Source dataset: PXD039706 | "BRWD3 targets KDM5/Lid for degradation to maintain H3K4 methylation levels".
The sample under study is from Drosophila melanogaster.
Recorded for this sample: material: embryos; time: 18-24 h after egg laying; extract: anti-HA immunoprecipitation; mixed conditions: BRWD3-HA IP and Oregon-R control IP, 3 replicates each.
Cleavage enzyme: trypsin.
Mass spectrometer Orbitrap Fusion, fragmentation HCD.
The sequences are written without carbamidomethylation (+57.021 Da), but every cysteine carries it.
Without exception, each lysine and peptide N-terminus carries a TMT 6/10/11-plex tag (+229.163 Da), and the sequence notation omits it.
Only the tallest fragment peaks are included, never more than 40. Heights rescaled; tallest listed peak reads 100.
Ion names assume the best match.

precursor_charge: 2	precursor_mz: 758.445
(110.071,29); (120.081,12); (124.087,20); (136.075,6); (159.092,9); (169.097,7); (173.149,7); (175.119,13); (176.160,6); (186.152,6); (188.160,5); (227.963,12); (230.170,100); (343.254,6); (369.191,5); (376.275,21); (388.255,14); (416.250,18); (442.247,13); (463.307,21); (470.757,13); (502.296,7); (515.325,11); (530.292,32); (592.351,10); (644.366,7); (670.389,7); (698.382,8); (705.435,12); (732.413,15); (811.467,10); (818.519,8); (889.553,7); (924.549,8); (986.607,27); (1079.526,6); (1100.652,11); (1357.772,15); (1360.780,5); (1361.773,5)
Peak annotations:
mz,ion
376.275,y1 +K
463.307,y2 +S
592.351,y3 +E
705.435,y4 +L
818.519,y5 +L
889.553,y6 +A
986.607,y7 +P
1100.652,y8 +N
416.250,b1 +W
530.292,b2 +N
698.382,b4 +PA
811.467,b5 +L
924.549,b6 +L
388.255,a1
502.296,a2
670.389,a4
169.097,int PA
159.092,Imm-W
230.170,intact tag
Possible sequences:
* WNPALLESK [very likely, 90%]
Chemical formula: C65[13C]8H116N14[15N]2O18
Monoisotopic mass: 1514.8863 Da
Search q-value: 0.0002
Measured neutral mass: 1514.875 Da
Residues whose order the peaks leave open: none